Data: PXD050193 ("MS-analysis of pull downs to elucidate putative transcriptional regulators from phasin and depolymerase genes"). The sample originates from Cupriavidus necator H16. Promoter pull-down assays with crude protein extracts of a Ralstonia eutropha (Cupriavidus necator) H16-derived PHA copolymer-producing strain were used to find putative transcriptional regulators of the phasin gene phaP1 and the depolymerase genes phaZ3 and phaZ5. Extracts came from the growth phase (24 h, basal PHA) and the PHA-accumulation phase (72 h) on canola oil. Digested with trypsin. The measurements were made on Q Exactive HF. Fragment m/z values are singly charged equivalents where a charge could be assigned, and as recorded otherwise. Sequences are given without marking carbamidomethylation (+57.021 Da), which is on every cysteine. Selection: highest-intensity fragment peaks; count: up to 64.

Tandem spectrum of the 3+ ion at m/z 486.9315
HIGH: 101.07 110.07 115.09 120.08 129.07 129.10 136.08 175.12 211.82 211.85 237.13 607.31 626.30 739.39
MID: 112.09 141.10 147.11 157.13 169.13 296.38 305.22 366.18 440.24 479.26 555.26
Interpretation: HVEIQILADQHR, 0.99
Chemical formula: C63H103N21O19; Share of listed intensity explained: 61%; Backbone bonds with an ion: 9 of 11; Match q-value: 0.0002; Taxon: Cupriavidus necator; Precursor neutral mass: 1457.773 Da; Stretches of unproven order: H1-V2, Q10-H11
Assigned peaks: imm Q 101.07 | imm H 110.07 | imm R-NH3 112.09 | y1 175.12 | b2 237.13 | b3 366.18 | y3 440.24 | b4 479.26 | y4 555.26 | b5 607.31 | y5 626.30 | y6 739.39